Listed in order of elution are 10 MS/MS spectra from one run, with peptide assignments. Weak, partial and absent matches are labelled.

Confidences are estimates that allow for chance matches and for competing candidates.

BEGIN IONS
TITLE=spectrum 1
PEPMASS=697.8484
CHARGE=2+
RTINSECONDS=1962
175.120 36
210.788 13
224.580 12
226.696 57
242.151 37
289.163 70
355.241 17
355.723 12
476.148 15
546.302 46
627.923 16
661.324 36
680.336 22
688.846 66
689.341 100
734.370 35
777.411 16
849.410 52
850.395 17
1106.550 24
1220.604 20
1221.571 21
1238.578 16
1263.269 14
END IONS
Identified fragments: {"y1": 175.120, "y2": 289.163, "y4": 546.302, "y5": 661.324, "b2": 242.151, "b3": 355.241, "b6": 734.370, "b7": 849.410, "b9": 1106.550, "p-18(2+)": 688.846, "p-17(2+)": 689.341}
Peptide: LQLLEDDKENR with a sodium ion in place of a proton (+21.982 Da); the site is not settled 90%

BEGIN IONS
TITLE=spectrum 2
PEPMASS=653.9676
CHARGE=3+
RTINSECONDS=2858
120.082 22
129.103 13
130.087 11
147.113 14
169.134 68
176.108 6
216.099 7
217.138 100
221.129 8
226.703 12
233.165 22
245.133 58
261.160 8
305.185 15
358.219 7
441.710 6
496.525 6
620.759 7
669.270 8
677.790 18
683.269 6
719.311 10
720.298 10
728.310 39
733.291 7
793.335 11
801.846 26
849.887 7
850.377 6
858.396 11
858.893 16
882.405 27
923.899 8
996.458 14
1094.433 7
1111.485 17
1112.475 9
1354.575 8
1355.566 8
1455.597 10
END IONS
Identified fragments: {"y1": 147.113, "y3": 305.185, "y8": 882.405, "y8(2+)": 441.710, "y9": 996.458, "y10": 1111.485, "y11(2+)": 620.759, "y12": 1354.575, "y12(2+)": 677.790, "y13": 1455.597, "y13(2+)": 728.310, "y14(2+)": 801.846, "y15(2+)": 858.396, "y16(2+)": 923.899, "b2": 245.133, "b3": 358.219, "y1-18": 129.103, "y1-17": 130.087, "y12-17(2+)": 669.270, "y13-18(2+)": 719.311, "y14-17(2+)": 793.335, "y15-17(2+)": 849.887, "a2": 217.138, "internal-TN": 216.099, "internal-LF-28": 233.165, "internal-LF": 261.160, "Imm-F": 120.082, "y15(2+) 13C": 858.893}
Peptide: IMLFTNEDNPH[+57.0215]GNDSAK 55% or IMLFTNEDNPHGND[+57.0215]SAK 15%

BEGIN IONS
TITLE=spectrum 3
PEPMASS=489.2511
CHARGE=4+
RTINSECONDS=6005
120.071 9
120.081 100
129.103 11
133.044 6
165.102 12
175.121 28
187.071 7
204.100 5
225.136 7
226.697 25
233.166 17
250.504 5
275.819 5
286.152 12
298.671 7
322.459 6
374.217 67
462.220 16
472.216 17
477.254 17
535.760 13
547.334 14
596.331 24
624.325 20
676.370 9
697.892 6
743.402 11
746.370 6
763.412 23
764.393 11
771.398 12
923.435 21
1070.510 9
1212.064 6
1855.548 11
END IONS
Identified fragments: {"y4": 547.334, "y5": 676.370, "y6": 763.412, "y7": 923.435, "y7(2+)": 462.220, "y8": 1070.510, "y8(2+)": 535.760, "b5": 477.254, "b6": 624.325, "b7": 771.398, "y1-18": 129.103, "y6-17": 746.370, "a6": 596.331, "a7": 743.402, "Imm-F": 120.081, "Imm-C(cam)": 133.044}
Peptide: RPPS[-18.0106]GFFLFC[+57.0215]SEFRPK 80%

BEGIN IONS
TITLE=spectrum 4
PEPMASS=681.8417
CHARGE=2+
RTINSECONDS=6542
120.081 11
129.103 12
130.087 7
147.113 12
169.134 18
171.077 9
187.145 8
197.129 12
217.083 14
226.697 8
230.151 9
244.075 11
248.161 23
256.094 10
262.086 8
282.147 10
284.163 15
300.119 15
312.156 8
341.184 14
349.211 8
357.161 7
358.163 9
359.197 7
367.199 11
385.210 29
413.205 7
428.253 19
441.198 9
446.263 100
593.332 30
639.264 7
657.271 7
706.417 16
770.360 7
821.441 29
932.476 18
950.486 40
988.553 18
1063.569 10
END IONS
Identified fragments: {"y1": 147.113, "y2": 248.161, "y3": 349.211, "y4": 446.263, "y5": 593.332, "y6": 706.417, "y7": 821.441, "y8": 950.486, "y9": 1063.569, "b2": 217.083, "b3": 300.119, "b4": 413.205, "b6": 657.271, "b7": 770.360, "y1-18": 129.103, "y1-17": 130.087, "y2-18": 230.151, "y4-18": 428.253, "y8-18": 932.476, "b6-18": 639.264, "a4": 385.210, "internal-T[-18.0106]L-28": 169.134, "internal-T[-18.0106]L": 197.129, "internal-DT[-18.0106]L": 312.156, "internal-LED": 358.163, "internal-DT[-18.0106]LE": 441.198, "Imm-F": 120.081}
Peptide: TDT[-18.0106]LEDLFPTTK 85%

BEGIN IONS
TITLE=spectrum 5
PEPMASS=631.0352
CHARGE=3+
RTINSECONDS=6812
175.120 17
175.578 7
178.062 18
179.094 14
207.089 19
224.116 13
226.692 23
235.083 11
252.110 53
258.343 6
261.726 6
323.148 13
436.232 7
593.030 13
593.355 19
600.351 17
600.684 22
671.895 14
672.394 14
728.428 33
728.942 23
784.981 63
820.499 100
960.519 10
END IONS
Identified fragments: {"y1": 175.120, "y8": 960.519, "y11(2+)": 671.895, "y13(2+)": 784.981, "y14(2+)": 820.499, "b2": 252.110, "b3": 323.148, "b4": 436.232, "a2": 224.116, "y11(2+) 13C": 672.394}
Peptide: GH[+57.0215]ALLILRPEELGFLR 30% or [+57.0215]-GHALLILRPEELGFLR 10%

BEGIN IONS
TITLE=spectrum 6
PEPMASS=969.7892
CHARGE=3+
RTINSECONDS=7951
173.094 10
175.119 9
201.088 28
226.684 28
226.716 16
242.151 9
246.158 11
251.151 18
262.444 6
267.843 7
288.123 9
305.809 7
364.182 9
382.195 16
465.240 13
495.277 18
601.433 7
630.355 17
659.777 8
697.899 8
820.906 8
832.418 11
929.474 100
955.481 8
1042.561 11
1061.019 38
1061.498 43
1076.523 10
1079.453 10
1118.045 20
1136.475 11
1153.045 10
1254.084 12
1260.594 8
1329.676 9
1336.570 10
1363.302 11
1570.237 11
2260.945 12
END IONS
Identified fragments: {"y1": 175.119, "y2": 246.158, "y6": 630.355, "y8": 832.418, "y9": 929.474, "y9(2+)": 465.240, "y10": 1042.561, "y13": 1329.676, "y20(2+)": 1061.019, "y22(2+)": 1153.045, "y24(2+)": 1254.084, "b2": 201.088, "b13": 1336.570, "a2": 173.094}
Peptide: AEAESDALPDDTVIESEALPSDIAAEAR, carrying a sodium ion in place of a proton (+21.982 Da) at an undetermined site 40%

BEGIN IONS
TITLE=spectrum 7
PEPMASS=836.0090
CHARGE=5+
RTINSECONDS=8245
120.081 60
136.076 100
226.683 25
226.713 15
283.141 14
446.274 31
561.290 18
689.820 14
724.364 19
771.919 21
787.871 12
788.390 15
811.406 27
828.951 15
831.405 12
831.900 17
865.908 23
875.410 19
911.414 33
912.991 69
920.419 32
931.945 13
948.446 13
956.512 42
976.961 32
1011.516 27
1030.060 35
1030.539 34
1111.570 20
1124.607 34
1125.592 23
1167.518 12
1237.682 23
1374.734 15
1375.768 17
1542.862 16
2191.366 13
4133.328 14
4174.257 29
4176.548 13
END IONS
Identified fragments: {"y4": 446.274, "y5": 561.290, "y6": 724.364, "y7": 811.406, "y9": 1011.516, "y10": 1124.607, "y11": 1237.682, "y12": 1374.734, "y14": 1542.862, "y14(2+)": 771.919, "y15(2+)": 828.951, "y17(2+)": 912.991, "y18(2+)": 956.512, "y20(2+)": 1111.570, "b16(2+)": 920.419, "b17(2+)": 976.961, "b12-18(2+)": 689.820, "b14-18(2+)": 787.871, "b15-18(2+)": 831.405, "b15-17(2+)": 831.900, "b16-18(2+)": 911.414, "internal-PAN": 283.141, "Imm-F": 120.081, "Imm-Y": 136.076}
Peptide: EDGVYVFHPHSQPVSC[+57.0215]LYFSPANPAHILSLSYDGTLR at M+2 90%

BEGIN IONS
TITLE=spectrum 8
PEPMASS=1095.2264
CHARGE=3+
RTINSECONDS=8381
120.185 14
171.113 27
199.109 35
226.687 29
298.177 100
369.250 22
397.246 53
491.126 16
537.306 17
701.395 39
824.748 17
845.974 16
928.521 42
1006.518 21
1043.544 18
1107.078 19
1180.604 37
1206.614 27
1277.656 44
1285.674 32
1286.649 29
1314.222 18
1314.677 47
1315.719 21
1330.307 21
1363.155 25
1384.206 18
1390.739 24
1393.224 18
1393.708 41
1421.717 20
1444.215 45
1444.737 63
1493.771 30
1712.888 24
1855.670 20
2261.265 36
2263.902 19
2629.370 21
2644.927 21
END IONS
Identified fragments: {"y7": 701.395, "y9": 928.521, "y10": 1043.544, "y11": 1206.614, "y12": 1277.656, "y13": 1390.739, "y16": 1712.888, "y19(2+)": 1006.518, "y25(2+)": 1314.677, "y27(2+)": 1393.708, "y28(2+)": 1444.215, "y29(2+)": 1493.771, "b2": 199.109, "b3": 298.177, "b4": 397.246, "b6-18": 537.306, "a2": 171.113, "a4": 369.250}
Peptide: TPVVTGTGPN[+0.9840]FSLGELQGHLAYDLNPASTGLR 35% or TPVVTGTGPNFSLGELQ[+0.9840]GHLAYDLNPASTGLR 5%

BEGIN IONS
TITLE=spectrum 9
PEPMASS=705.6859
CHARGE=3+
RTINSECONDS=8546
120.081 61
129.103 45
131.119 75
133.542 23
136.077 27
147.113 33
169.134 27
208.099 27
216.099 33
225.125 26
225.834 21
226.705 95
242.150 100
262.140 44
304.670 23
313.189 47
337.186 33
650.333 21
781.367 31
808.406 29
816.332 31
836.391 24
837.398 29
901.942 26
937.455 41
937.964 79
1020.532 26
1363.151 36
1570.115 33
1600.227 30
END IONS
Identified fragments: {"y1": 147.113, "y2": 262.140, "y7": 836.391, "y13(2+)": 781.367, "y15(2+)": 901.942, "y16(2+)": 937.455, "b2": 242.150, "b3": 313.189, "y1-18": 129.103, "b2-17": 225.125, "Imm-F": 120.081, "y16(2+) 13C": 937.964}
Peptide: LQALQSQVEFLEQSMVDK with a sodium ion in place of a proton (+21.982 Da); the site is not settled 40%

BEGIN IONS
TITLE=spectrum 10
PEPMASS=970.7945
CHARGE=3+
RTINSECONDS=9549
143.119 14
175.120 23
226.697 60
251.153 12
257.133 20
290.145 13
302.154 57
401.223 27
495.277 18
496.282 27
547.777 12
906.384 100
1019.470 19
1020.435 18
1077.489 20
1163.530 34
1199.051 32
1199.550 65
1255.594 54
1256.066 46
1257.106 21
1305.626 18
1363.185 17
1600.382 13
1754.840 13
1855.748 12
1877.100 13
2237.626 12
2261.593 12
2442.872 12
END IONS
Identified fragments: {"y1": 175.120, "y2": 290.145, "y7": 906.384, "y8": 1019.470, "y17(2+)": 1077.489, "y19(2+)": 1163.530, "y20(2+)": 1199.051, "y21(2+)": 1255.594, "b3": 302.154, "b4": 401.223, "b16": 1754.840, "a2": 143.119, "internal-HL": 251.153, "y20(2+) 13C": 1199.550}
Peptide: GIMVLAGDTLPIEVYC[+57.0215]HLPVMC[+57.0215]EDR, carrying a sodium ion in place of a proton (+21.982 Da) at an undetermined site 40%

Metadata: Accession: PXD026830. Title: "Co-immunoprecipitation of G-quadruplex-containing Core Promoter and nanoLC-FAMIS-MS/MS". Biological source: Homo sapiens. The study asks how G-quadruplex structures in core promoter DNA influence transcription by identifying nuclear proteins that bind a biotin-labeled G4-forming core promoter DNA. Pull-downs with HEK293T nuclear extract were done with or without the G4-stabilizing ligand TMPyP4 (20 µM). Sample conditions: strain: HEK293T; material: nuclear extract; extract: pull-down with biotinylated G4-containing core promoter DNA; treatment: vehicle (DMSO). The enzyme used for digestion was trypsin. Instrument and fragmentation method: Orbitrap Exploris 480, HCD.